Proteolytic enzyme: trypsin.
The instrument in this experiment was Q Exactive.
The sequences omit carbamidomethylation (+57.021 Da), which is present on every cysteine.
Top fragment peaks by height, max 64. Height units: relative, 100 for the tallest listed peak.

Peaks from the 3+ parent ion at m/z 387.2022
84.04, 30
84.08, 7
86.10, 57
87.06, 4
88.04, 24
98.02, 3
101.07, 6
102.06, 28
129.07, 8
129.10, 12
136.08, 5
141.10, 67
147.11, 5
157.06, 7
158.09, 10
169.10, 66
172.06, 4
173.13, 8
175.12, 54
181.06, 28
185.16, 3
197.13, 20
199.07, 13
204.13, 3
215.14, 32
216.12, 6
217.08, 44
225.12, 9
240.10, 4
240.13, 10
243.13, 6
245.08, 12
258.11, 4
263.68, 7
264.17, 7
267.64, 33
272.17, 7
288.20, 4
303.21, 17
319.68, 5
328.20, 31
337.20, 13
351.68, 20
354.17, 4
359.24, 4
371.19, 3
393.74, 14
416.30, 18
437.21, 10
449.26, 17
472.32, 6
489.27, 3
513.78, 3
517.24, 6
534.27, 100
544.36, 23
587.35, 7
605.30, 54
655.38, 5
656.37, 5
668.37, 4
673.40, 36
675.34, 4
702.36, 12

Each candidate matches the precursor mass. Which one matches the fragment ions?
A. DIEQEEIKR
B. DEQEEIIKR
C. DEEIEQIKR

C: DEEIEQIKR.

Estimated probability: 99%
Peaks accounted for: Imm-L/I (86.10) | y1+ (175.12) | a2+ (217.08) | y5+ (673.40) | y5-H2O++ (328.20) | Imm-E-H2O (84.04) | Imm-E (102.06) | a1+ (88.04) | y4+ (544.36) | y3+ (416.30) | y7-H2O++ (449.26) | y2+ (303.21) | y6++ (393.74) | y5++ (337.20) | b2+ (245.08) | y1-NH3+ (158.09) | y4-NH3++ (264.17) | Imm-K-NH3 (84.08) | Imm-Q (101.07) | y5-H2O+ (655.38) | y5-NH3+ (656.37) | y8-H2O++ (513.78) | int. IEQ (371.19)
Probable co-eluting peptide: APAPFDR, 2+, precursor 387.20. Ions: b2+ (169.10) | b3+ (240.13) | y3+ (437.21) | y4+ (534.27) | y5+ (605.30) | y6+ (702.36)